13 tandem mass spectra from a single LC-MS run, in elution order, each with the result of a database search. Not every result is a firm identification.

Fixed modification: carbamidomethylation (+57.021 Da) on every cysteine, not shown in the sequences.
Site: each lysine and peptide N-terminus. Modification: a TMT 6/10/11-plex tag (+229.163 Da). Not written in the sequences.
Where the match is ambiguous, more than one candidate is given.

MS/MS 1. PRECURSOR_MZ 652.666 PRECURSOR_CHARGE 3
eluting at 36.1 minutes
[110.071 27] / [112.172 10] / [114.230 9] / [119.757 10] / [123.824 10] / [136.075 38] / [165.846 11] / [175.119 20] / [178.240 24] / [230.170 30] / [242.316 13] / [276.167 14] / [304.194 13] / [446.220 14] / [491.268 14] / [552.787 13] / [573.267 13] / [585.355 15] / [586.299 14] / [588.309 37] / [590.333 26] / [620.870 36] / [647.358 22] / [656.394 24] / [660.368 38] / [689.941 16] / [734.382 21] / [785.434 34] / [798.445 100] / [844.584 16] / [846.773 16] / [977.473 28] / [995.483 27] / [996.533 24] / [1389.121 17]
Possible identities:
1. SSSVGSSSSYPISPAASR, 0.90
Fragment matches:
136.075 Imm-Y
175.119 y1
230.170 whole tag
491.268 b3
588.309 y6
590.333 b4
647.358 b5
734.382 b6
798.445 y8
977.473 b9-18
995.483 b9

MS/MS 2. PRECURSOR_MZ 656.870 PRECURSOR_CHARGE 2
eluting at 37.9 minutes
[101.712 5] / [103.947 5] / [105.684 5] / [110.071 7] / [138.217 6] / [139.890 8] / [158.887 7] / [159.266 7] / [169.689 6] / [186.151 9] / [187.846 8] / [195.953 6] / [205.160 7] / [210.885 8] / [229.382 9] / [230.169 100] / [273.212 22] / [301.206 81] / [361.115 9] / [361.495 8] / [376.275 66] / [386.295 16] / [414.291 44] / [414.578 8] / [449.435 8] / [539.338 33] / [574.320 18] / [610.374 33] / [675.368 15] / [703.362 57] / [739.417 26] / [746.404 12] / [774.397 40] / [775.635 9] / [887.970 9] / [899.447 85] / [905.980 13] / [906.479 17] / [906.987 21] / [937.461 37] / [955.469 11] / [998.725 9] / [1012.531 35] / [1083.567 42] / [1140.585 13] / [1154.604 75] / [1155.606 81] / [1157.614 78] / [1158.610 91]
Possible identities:
1. AICEAYK, 0.99
Fragment matches:
230.169 whole tag
273.212 a1
301.206 b1
361.115 internal CEA
376.275 y1
386.295 a2
414.291 b2
539.338 y2
574.320 b3
610.374 y3
675.368 a4
703.362 b4
739.417 y4
746.404 a5
774.397 b5
899.447 y5
937.461 b6
1012.531 y6

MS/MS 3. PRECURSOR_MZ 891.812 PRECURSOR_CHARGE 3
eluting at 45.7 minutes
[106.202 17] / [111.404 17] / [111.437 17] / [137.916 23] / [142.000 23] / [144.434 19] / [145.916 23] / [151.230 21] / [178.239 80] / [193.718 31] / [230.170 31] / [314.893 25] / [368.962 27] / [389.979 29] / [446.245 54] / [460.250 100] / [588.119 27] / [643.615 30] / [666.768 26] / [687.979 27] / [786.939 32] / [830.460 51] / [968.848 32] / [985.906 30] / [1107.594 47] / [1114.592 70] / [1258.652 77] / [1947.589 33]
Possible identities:
1. TDHGAEIVYKSPVVSGDTSPR, 0.60
2. anything else, 0.40
Fragment matches:
230.170 whole tag
446.245 b2
460.250 y4
786.939 b10^2
830.460 b11^2
1107.594 b17^2
1114.592 y19^2

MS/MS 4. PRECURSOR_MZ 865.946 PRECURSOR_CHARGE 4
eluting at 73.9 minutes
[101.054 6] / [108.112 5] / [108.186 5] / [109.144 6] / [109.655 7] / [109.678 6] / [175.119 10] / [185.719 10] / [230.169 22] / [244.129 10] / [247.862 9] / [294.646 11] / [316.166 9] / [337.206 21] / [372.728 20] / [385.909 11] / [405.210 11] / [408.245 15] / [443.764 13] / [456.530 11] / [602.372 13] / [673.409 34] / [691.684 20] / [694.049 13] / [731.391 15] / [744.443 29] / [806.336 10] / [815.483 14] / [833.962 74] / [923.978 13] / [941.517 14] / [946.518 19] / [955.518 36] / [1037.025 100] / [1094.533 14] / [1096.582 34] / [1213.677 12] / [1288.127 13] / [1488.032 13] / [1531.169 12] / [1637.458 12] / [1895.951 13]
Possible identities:
1. VTTAAAAAATSQDPEQHLTELREPAPGTNQR, 0.90
Fragment matches:
175.119 y1
230.169 whole tag
244.129 internal TAA
602.372 b4
673.409 b5
691.684 y18^3
744.443 b6
815.483 b7
923.978 y16^2
1037.025 y18^2
1094.533 y19^2
1288.127 y23^2

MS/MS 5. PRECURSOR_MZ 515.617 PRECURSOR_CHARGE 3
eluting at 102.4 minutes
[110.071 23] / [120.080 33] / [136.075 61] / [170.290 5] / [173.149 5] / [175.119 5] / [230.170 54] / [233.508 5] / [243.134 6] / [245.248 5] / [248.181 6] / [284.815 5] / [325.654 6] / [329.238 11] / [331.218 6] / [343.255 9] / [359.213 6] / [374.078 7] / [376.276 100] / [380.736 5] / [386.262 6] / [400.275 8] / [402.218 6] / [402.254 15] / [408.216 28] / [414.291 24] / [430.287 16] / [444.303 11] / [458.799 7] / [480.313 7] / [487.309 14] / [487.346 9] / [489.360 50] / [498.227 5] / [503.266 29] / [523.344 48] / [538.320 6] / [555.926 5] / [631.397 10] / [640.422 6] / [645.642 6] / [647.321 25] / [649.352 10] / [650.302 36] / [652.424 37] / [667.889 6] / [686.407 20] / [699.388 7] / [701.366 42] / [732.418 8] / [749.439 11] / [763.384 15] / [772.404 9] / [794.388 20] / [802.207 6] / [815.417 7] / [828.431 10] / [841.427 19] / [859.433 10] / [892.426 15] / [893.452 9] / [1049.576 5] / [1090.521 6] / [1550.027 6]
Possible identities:
1. GLDADASYFK, 0.99
Fragment matches:
120.080 Imm-F
136.075 Imm-Y
230.170 whole tag
376.276 y1
400.275 b2
487.309 a3
523.344 y2
686.407 y3
701.366 b5
772.404 b6
841.427 b7-18
859.433 b7

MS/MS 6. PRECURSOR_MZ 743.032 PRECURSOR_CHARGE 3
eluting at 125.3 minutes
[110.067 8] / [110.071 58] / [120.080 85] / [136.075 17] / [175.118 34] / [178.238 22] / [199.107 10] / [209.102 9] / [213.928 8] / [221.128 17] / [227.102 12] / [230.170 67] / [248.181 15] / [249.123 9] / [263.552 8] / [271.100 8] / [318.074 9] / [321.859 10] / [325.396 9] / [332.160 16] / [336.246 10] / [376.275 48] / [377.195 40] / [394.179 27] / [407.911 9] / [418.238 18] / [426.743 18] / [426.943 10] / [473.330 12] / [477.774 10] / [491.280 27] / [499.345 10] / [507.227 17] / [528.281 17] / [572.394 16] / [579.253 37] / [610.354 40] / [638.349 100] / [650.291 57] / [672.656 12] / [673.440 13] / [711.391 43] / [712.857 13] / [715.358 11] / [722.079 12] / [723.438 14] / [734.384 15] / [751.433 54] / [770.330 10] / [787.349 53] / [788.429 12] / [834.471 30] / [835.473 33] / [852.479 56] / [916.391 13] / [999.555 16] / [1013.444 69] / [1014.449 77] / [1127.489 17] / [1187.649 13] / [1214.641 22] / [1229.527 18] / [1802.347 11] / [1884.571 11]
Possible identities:
1. GFGFITFTNPEHASDAMR, 0.99
Fragment matches:
110.071 Imm-H
120.080 Imm-F
175.118 y1
199.107 internal PE-28
209.102 internal HA
221.128 internal TF-28
227.102 internal PE
230.170 whole tag
249.123 internal TF
377.195 y3
394.179 y7^2
491.280 b3
507.227 y9^2
579.253 y5
610.354 a4
638.349 b4
650.291 y6
723.438 a5
751.433 b5
770.330 y7-17
787.349 y7
834.471 b6-18
852.479 b6
916.391 y8
999.555 b7
1013.444 y9
1014.449 y9 13C
1127.489 y10
1214.641 b9

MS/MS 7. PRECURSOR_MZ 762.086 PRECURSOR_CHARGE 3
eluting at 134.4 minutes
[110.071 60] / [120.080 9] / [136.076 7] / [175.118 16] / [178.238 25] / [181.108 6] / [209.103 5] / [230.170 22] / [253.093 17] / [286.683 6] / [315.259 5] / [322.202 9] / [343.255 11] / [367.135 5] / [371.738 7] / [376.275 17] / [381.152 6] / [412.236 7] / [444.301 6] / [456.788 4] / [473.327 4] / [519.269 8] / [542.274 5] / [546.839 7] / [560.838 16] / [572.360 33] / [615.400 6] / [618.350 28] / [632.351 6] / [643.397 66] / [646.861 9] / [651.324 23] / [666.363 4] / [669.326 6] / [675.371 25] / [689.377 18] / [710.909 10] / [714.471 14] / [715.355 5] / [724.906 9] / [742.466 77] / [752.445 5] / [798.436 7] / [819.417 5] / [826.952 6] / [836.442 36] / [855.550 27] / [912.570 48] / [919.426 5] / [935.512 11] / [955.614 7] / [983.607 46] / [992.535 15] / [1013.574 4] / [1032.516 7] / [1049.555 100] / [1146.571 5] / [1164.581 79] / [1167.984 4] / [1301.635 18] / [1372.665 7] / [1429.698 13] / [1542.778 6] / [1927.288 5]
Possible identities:
1. ITQAVLGAHDGGVFGLCALR, 0.99
Fragment matches:
110.071 Imm-H
120.080 Imm-F
175.118 y1
181.108 internal AH-28
209.103 internal AH
230.170 whole tag
253.093 internal HD
315.259 a1
343.255 b1
367.135 internal HDGG
381.152 internal GAHD
444.301 b2
519.269 y4
560.838 b9^2
572.360 b3
615.400 a4
618.350 b10^2
632.351 y5
643.397 b4
646.861 b11^2
651.324 y12^2
666.363 b12-18^2
675.371 b12^2
689.377 y6
714.471 a5
715.355 y14^2
724.906 b13^2
742.466 b5
798.436 b14^2
819.417 y7-17
826.952 b15^2
836.442 y7
855.550 b6
912.570 b7
935.512 y8
955.614 a8
983.607 b8
992.535 y9
1049.555 y10
1146.571 y11-18
1164.581 y11
1301.635 y12
1372.665 y13
1429.698 y14
1542.778 y15

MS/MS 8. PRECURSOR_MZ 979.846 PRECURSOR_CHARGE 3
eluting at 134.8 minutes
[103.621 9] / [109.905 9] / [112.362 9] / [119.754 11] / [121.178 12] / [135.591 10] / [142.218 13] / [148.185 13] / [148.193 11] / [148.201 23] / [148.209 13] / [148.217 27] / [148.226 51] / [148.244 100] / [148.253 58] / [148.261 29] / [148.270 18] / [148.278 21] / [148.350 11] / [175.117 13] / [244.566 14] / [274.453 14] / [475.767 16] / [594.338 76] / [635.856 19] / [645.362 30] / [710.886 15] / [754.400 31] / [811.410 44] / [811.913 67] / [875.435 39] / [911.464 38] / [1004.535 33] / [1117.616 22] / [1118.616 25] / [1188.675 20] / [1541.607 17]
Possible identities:
1. KVEEQDTMSDQALEALSASLGTR, 0.90
Fragment matches:
175.117 y1
594.338 b6^2
635.856 b7-18^2
811.410 b10^2
811.913 b10^2 13C
875.435 b11^2
1004.535 y10
1117.616 y11
1118.616 y11 13C
1188.675 y12

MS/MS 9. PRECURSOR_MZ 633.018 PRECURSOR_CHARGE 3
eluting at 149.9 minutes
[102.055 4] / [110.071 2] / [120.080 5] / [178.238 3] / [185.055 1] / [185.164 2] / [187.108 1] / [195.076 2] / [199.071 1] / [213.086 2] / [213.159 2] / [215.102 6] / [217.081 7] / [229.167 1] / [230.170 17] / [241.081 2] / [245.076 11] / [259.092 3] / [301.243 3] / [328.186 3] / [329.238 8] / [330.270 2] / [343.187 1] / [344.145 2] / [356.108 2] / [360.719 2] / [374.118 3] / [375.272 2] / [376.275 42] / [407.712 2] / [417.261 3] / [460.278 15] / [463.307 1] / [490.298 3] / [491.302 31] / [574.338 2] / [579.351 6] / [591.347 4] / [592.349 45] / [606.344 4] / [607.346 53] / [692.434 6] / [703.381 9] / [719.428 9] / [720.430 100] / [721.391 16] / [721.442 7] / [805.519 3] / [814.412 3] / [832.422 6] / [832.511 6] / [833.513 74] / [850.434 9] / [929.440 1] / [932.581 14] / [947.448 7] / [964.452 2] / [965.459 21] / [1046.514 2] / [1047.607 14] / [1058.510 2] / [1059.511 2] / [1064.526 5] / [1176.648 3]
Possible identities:
1. VMFLLVDEETDK, 0.99
Fragment matches:
102.055 Imm-E
120.080 Imm-F
185.164 internal LV-28
187.108 internal VD-28
199.071 internal TD-18
213.159 internal LV
215.102 internal VD
217.081 internal TD
230.170 whole tag
241.081 internal EE-18
245.076 internal DE
259.092 internal EE
301.243 a1
328.186 internal LVD
329.238 b1
344.145 internal VDE
356.108 internal DEE-18
374.118 internal DEE
376.275 y1
460.278 b2
491.302 y2
574.338 y3-18
579.351 a3
592.349 y3
607.346 b3
692.434 a4
703.381 y4-18
720.430 b4
721.391 y4
805.519 a5
832.422 y5-18
833.513 b5
850.434 y5
932.581 b6
947.448 y6-18
965.459 y6
1046.514 y7-18
1047.607 b7
1064.526 y7
1176.648 b8

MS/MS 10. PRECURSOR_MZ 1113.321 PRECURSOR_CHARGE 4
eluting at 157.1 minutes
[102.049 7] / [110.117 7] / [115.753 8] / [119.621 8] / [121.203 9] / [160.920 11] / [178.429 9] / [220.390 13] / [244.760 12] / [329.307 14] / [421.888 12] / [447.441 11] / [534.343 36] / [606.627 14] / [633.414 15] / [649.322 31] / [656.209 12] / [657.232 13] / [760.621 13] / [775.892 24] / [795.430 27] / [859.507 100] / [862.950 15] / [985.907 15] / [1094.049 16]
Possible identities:
1. HEWITTENGIGTVGISNFAQEALGDVVYCSLPEVGTK, 0.60
2. anything else, 0.40
Fragment matches:
534.343 y3
633.414 y4
649.322 b9^2
775.892 b12-18^2
795.430 b4
859.507 y6
862.950 b14^2

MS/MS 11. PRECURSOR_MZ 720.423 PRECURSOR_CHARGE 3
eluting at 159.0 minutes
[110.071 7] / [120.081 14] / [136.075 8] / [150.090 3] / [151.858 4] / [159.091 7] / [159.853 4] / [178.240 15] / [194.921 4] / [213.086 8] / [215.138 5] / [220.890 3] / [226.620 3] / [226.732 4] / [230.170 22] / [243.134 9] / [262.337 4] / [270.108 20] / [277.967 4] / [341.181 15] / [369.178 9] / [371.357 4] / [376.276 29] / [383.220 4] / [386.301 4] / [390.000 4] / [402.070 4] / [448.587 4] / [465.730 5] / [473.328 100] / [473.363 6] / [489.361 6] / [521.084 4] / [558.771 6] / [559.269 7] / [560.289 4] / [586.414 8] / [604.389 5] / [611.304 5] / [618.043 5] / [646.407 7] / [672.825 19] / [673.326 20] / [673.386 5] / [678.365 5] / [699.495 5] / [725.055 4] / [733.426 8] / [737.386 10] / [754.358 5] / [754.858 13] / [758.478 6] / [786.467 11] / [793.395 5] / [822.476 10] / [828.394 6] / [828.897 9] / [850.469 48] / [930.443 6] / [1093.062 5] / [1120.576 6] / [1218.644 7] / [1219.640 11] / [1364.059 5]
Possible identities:
1. GM[+15.9949]VFGIPDGVLELIPK, 0.90
Fragment matches:
120.081 Imm-F
230.170 whole tag
270.108 internal PDG
369.178 internal PDGV
376.276 y1
473.328 y2
586.414 y3
611.304 internal PDGVLE
673.386 b5-64
699.495 y4
737.386 b5
786.467 b6-64
822.476 a6
850.469 b6
1218.644 b10
1219.640 b10 13C

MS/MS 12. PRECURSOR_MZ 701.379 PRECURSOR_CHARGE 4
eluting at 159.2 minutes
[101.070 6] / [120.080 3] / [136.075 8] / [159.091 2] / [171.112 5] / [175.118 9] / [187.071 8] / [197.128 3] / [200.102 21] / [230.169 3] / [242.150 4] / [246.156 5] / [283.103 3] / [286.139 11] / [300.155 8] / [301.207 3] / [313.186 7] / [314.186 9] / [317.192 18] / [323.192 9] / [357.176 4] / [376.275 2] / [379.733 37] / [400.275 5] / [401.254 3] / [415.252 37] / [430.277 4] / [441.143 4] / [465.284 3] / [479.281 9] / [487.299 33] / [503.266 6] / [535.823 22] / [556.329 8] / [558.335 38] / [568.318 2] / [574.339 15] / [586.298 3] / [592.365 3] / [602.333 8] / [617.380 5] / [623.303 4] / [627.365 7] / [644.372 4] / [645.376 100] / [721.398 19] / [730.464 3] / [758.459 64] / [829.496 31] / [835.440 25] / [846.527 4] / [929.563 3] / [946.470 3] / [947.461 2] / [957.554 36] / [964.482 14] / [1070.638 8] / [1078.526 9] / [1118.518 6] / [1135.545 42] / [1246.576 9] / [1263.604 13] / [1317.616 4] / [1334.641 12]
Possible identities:
1. AVSSAIAQLLGEVAQGNENYAGIAAR, 0.99
Fragment matches:
101.070 Imm-Q
136.075 Imm-Y
171.112 internal LG
175.118 y1
187.071 internal GE
200.102 internal AQ
230.169 whole tag
242.150 internal QL
246.156 y2
286.139 internal GEV
300.155 internal LGE
301.207 b1
313.186 internal IAQ
317.192 y3
357.176 internal GEVA
400.275 b2
430.277 y4
556.329 b4-18
558.335 y6
574.339 b4
617.380 a5
623.303 y12-18^2
627.365 b5-18
645.376 b5
721.398 y7
730.464 a6
758.459 b6
829.496 b7
835.440 y8
929.563 a8
946.470 y9-18
947.461 y9-17
957.554 b8
964.482 y9
1070.638 b9
1078.526 y10
1118.518 y11-17
1135.545 y11
1246.576 y12-17
1263.604 y12
1317.616 y13-17
1334.641 y13

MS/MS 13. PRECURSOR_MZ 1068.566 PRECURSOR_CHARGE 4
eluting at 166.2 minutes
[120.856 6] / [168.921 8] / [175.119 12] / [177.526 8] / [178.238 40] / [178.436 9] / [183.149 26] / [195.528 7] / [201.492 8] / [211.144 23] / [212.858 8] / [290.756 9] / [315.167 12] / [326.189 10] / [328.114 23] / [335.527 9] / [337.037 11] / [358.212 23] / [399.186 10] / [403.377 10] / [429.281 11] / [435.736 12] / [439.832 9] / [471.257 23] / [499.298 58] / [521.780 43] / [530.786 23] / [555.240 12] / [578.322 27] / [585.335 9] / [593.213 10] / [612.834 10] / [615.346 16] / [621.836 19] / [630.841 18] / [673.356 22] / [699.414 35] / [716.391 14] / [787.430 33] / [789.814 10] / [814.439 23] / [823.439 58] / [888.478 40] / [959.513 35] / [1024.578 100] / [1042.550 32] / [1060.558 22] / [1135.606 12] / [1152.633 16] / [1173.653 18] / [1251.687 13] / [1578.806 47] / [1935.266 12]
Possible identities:
1. AWQTATATLSASNLIYPIFVTDVPDDVQPIDSLPGVAR, 0.90
Fragment matches:
175.119 y1
183.149 internal PI-28
211.144 internal PI
315.167 internal SNL
328.114 internal PDD
358.212 internal PIF
499.298 y5
555.240 internal PDDVQ
615.346 b3
673.356 internal PIFVTD
699.414 y7
716.391 b4
787.430 b5
814.439 y8
888.478 b6
959.513 b7
1024.578 y10
1042.550 b8-18
1060.558 b8
1135.606 y11-17
1152.633 y11
1173.653 b9
1578.806 y15

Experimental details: Organism(s): Felis catus. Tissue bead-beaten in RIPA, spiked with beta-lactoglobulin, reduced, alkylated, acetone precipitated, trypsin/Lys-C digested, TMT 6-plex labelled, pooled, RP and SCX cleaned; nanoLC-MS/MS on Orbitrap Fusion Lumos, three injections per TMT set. Sample details: material: kidney medulla. Digestion: trypsin. Acquisition was done on Orbitrap Fusion Lumos.